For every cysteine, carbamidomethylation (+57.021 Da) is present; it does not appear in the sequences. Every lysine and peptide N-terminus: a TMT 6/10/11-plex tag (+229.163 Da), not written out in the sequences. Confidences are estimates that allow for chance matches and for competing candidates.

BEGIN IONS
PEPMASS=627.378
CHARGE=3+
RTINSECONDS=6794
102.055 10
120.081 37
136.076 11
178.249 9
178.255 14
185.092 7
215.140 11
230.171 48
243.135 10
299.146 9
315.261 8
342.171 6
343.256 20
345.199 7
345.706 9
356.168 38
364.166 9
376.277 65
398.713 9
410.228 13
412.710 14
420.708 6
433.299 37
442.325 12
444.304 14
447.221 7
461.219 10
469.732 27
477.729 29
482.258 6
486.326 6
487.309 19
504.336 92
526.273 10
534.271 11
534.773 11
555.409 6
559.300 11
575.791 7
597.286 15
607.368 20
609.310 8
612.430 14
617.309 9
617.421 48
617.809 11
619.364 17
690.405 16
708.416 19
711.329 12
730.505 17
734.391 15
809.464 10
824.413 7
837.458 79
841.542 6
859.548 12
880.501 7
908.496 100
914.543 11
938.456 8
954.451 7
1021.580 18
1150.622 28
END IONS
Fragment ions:
- 376.277: y1 +K
- 504.336: y2 +Q
- 617.421: y3 +L
- 730.505: y4 +I
- 859.548: y5 +E
- 343.256: b1 +L
- 444.304: b2 +T
- 607.368: b3 +Y
- 708.416: b4 +T
- 837.458: b5 +E
- 908.496: b6 +A
- 1021.580: b7 +I
- 1150.622: b8 +E
- 486.326: y2-H2O
- 487.309: y2-NH3
- 841.542: y5-H2O
- 690.405: b4-H2O
- 315.261: a1
- 809.464: a5
- 880.501: a6
- 215.140: int(IE-CO)
- 243.135: int(IE)
- 102.055: immonium E
- 136.076: immonium Y
- 230.171: intact tag
Top hit: LTYTEAIEILQK
Reliability: 99%
Chemical formula: C81[13C]8H148N16[15N]2O25
Explained intensity: 58%
Bond coverage: 11 of 11
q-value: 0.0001
Source protein: Asparagine--tRNA ligase (asnS, Q24MK1)
Protein's organism: Desulfitobacterium hafniense
Observed mass: 1879.112 Da

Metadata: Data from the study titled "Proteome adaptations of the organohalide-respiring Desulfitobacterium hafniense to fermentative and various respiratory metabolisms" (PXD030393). Origin (species): Desulfitobacterium hafniense DCB-2. The sample: strain: DCB-2; material: cells; extract: OFF-Gel peptide fraction; fraction: 01. The enzyme used for digestion was trypsin. Spectra from Orbitrap Fusion Lumos, fragmentation method HCD.